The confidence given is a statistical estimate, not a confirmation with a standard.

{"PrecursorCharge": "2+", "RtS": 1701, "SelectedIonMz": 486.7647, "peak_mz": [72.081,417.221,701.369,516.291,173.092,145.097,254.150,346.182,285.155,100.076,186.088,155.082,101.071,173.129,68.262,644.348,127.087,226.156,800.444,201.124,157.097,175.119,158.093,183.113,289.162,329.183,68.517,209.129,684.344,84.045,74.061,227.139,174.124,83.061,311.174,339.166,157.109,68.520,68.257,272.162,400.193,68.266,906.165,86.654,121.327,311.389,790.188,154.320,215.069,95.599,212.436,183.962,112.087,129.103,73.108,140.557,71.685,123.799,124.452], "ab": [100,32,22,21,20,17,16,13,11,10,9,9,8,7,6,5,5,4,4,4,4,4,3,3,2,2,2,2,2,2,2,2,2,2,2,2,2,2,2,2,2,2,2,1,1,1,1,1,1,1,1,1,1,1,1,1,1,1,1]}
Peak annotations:
175.119: y1 +R
289.162: y3 +GG
346.182: y4 +G
417.221: y5 +A
516.291: y6 +V
644.348: y7 +Q
701.369: y8 +G
800.444: y9 +V
173.092: b2 +AT
272.162: b3 +V
329.183: b4 +G
157.109: y1-H2O
158.093: y1-NH3
400.193: y5-NH3
684.344: y8-NH3
155.082: b2-H2O
254.150: b3-H2O
311.174: b4-H2O
145.097: a2
129.103: int(VG-CO)
157.097: int(VG)
173.129: int(TV-CO)
183.113: int(TV-H2O)
186.088: int(GQ)
201.124: int(TV)
285.155: int(VGQ)
72.081: imm. V
74.061: imm. T
84.045: imm. Q-NH3
101.071: imm. Q
112.087: imm. R-NH3
Peptide candidates:
* ATVGQVAGGGR (99%)
Modifications: none; Molecular formula: C39H69N15O14; Explained intensity: 84%; Cleavages seen: 8 of 10; Protein match: Uncharacterized protein (CHLRE_12g535851v5, A0A2K3D552); Protein's organism: Chlamydomonas reinhardtii; Observed mass: 971.515 Da; Stretches of unproven order: A1-T2

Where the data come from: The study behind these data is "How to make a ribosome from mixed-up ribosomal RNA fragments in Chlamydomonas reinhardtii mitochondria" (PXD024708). The material is from Chlamydomonas reinhardtii. Proteolysis: trypsin. The peptides were measured on Q Exactive.